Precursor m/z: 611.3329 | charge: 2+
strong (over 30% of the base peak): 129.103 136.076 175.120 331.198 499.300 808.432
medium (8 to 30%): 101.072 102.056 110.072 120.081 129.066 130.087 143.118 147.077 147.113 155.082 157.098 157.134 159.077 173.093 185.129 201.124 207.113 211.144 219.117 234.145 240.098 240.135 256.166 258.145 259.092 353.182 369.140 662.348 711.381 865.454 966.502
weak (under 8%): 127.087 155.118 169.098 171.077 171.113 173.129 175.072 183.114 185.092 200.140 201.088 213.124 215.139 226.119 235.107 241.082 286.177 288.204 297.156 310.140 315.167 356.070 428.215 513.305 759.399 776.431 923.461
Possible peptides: {"VGVTGPPDPQVR": "99%"}
Formula: C53H88N16O17
Precursor error: -0.1 ppm
Explained intensity: 46%
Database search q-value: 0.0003
From protein: Histone acetyltransferase KAT6A (KAT6A, Q92794)
Protein's organism: Homo sapiens
Order not fixed by the main ion series: V1-G2, P7-D8, P9-V11
Labelled peaks:
499.30,y4+
808.43,y7+
129.10,a2+
175.12,y1+
865.45,y8+
711.38,y6+
966.50,y9+
258.15,int GVT
157.10,b2+
101.07,imm Q
240.14,int GVT-H2O
256.17,b3+
353.18,int TGPP
310.14,int PPD
315.17,int GVTG

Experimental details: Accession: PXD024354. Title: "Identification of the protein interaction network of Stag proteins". In terms of species, the sample is from Homo sapiens. Recorded for this sample: strain: HCT116 RAD21-mAID-mClover OsTIR1; material: chromatin-bound protein immunoprecipitate. Proteins were cut into peptides with trypsin. These spectra were measured on Q Exactive. Where isotope peaks gave a fragment's charge, it was converted to its singly charged m/z.